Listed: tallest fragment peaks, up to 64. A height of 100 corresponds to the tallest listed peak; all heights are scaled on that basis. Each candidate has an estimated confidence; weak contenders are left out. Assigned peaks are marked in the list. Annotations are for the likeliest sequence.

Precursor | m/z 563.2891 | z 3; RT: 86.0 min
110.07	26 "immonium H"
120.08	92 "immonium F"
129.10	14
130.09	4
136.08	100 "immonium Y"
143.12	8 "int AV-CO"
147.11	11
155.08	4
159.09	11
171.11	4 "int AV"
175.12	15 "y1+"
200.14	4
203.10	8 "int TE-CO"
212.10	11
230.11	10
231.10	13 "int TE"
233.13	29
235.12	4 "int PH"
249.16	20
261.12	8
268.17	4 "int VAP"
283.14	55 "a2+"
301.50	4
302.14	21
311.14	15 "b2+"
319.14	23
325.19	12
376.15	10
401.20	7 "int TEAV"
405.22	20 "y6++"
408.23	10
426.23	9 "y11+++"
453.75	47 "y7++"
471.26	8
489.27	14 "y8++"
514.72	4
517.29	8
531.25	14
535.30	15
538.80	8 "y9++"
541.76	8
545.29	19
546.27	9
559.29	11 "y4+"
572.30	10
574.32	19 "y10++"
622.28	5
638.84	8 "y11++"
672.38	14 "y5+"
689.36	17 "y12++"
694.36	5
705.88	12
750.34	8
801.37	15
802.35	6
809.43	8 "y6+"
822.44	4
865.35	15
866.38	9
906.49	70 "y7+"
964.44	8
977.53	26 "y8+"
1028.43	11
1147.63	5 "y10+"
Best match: FYTEAVAPHLQQQR
Probability correct: 99%
Modified residues: none | Chemical formula: C76H114N22O22 | Monoisotopic mass: 1686.8478 Da | Error: -1.4 ppm | Share of listed intensity explained: 61% | Backbone bonds with an ion: 10 of 13 | From protein: YqaJ viral recombinase domain-containing protein (YQAJDC, A0A8V0Z8F5) | Residues: 347-360 | Protein's organism: Gallus gallus | Precursor neutral mass: 1686.845 Da | Order not fixed by the main ion series: F1-Y2

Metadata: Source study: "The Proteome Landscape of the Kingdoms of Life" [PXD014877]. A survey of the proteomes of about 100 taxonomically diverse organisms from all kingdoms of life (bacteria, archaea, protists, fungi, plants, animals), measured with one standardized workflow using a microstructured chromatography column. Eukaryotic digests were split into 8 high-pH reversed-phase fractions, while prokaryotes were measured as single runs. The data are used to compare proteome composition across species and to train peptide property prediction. The sample: organism: Gallus gallus; fraction: high-pH fraction 7. Proteolytic enzyme: trypsin. Acquired on Q Exactive with HCD.